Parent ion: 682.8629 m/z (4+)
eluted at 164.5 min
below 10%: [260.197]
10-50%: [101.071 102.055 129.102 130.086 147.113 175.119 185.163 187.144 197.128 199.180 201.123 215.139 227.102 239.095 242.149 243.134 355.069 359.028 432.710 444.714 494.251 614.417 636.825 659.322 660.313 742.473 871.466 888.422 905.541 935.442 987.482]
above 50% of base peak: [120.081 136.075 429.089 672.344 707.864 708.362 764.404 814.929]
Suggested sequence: QRM[+15.9949]DILDVLTLAAQELSRPGC[+57.0215]LGR
Estimated confidence: probable
Modifications: oxidation on M3 and carbamidomethylation on C21; Elemental formula: C114H198N36O37S2; Precursor neutral mass: 2727.422 Da
Annotation: a1 = 101.071, imm(E) = 102.055, y1 = 175.119, LT-CO internal = 187.144, LT-H2O internal = 197.128, LS internal = 201.123, LT internal = 215.139, EL internal = 243.134, b7^2 = 444.714, b8^2 = 494.251, y11^2 = 636.825, y6 = 659.322, b5 = 660.313, y12^2 = 672.344, y13^2 = 707.864, y13^2+i = 708.362, y14^2 = 764.404, y15^2 = 814.929, y16^2 = 871.466, b7 = 888.422, b8 = 987.482

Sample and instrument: The biological source of the sample is Homo sapiens. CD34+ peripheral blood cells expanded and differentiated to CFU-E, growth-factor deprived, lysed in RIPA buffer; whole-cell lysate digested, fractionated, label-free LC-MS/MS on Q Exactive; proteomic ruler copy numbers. Recorded for this sample: strain: primary erythroid progenitor (CFU-E) cells; material: whole cell lysate; clinical group: healthy donor; treatment: unstimulated, growth factor deprived; method: label-free LC-MS/MS, Q Exactive. The peptides result from digestion with trypsin. Ion dissociation was performed by HCD.